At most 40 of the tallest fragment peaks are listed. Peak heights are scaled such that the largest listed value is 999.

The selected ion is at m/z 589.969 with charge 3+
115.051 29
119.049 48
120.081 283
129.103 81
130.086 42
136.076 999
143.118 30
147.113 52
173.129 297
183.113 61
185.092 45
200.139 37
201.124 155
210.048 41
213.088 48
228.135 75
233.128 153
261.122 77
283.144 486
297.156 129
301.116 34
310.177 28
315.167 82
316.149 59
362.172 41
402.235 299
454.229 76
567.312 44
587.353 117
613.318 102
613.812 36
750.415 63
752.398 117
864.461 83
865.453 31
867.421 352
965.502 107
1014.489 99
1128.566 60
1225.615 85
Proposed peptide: GGISIDPYTNYGKPGTK (prob. 0.99)
PTMs: none; Theoretical neutral mass: 1766.8839 Da; Protein: NADPH-dependent 7-cyano-7-deazaguanine reductase (queF, O31678); Residues: 127-143; Taxon: Bacillus subtilis; Neutral mass: 1766.885 Da; Stretches of unproven order: I5-D6, G12-K13, P14-T16
Peak labels:
  136.076 immonium Y
  402.235 y4
  173.129 int(IS-CO)
  201.124 int(IS)
  233.128 int(PY-CO)
  297.156 b4-H2O
  587.353 y6
  965.502 y9
  613.318 y11^2
  1225.615 y11
  864.461 y8
  315.167 b4
  129.103 y1-H2O
  261.122 int(PY)
  228.135 b3
  750.415 y7
  183.113 int(IS-H2O)
  1128.566 y10
  316.149 int(SID)
  147.113 y1
  213.088 int(DP)
  185.092 int(DP-CO)
  130.086 y1-NH3
  362.172 int(PYT)
  200.139 a3
  115.051 b2

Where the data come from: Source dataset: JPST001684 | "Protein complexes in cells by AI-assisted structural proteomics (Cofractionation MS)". The biological source of the sample is Bacillus subtilis subsp. subtilis str. 168. Recorded for this sample: strain: 168. The digesting enzyme was trypsin. Tandem mass spectra were obtained on Q Exactive.